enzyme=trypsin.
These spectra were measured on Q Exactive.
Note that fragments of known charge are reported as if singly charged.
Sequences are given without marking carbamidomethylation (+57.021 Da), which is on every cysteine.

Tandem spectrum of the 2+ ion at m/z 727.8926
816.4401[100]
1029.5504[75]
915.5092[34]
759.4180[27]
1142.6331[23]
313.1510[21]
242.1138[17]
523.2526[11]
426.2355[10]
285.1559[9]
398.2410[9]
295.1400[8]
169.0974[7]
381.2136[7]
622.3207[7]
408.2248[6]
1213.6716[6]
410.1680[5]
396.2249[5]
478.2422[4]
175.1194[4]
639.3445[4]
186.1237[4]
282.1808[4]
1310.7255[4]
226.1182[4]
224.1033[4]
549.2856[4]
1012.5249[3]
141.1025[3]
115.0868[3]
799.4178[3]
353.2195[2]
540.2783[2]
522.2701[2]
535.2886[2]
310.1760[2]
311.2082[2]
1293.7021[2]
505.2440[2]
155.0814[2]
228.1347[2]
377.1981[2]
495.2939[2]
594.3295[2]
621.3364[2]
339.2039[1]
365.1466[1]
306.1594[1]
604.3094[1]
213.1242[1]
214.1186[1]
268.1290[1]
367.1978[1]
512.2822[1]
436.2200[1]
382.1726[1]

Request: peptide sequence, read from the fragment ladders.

At charge 2+, a precursor m/z of 727.8926 gives a neutral mass of 1453.771 Da.

y series, reading in from the C-terminus, initial value water plus a proton (19.018):
y1 175.1194: +156.1016 = R
y2 306.1594: +131.0400 = M
y3 377.1981: +71.0387 = A
y4 478.2422: +101.0441 = T
y5 549.2856: +71.0434 = A
y7 759.4180: +210.1324 = tentatively L/I + P, order unknown
y8 816.4401: +57.0221 = G
y9 915.5092: +99.0691 = V
y10 1029.5504: +114.0412 = N
y11 1142.6331: +113.0827 = L/I
y12 1213.6716: +71.0385 = A
y13 1310.7255: +97.0539 = P
Subtract the last y ion from the whole peptide (MH+): 144.05 = tentatively G + S, order unknown

We read the b series from the N-terminus, starting from a proton (1.007):
b? 242.1138: +241.1065 = a gap (residues unknown)
b? 313.1510: +71.0372 = A
b? 426.2355: +113.0845 = L/I
b? 540.2783: +114.0428 = N
b? 639.3445: +99.0662 = V

These singly charged ions give only part of the sequence: <144.05>PALNVG<210.1324>ATAMR. Read L as L or I.

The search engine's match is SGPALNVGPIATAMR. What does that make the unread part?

144.05 = SG (calculated 144.053)
210.1324 = PI (calculated 210.137)
Its calculated mass is 1453.771 Da, and the precursor gives 1453.771.

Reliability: 0.99
What each peak is:
y(1)+ 175.1194
y(2)+ 306.1594
y(3)+ 377.1981
y(4)+ 478.2422
y(5)+ 549.2856
y(7)+ 759.4180
y(8)+ 816.4401
y(9)+ 915.5092
y(10)+ 1029.5504
y(11)+ 1142.6331
y(12)+ 1213.6716
y(13)+ 1310.7255
b(3)+ 242.1138
b(4)+ 313.1510
b(5)+ 426.2355
b(6)+ 540.2783
b(7)+ 639.3445
y(8)-NH3+ 799.4178
y(10)-NH3+ 1012.5249
y(13)-NH3+ 1293.7021
b(3)-H2O+ 224.1033
b(4)-H2O+ 295.1400
b(5)-H2O+ 408.2248
b(6)-H2O+ 522.2701
b(6)-NH3+ 523.2526
b(7)-H2O+ 621.3364
b(7)-NH3+ 622.3207
a(3)+ 214.1186
a(4)+ 285.1559
a(5)+ 398.2410
a(6)+ 512.2822
internal PA-CO 141.1025
internal GP 155.0814
internal PA 169.0974
internal GPA 226.1182
internal LN 228.1347
internal PAL 282.1808
internal GPAL 339.2039
internal PALN 396.2249
internal PALNV 495.2939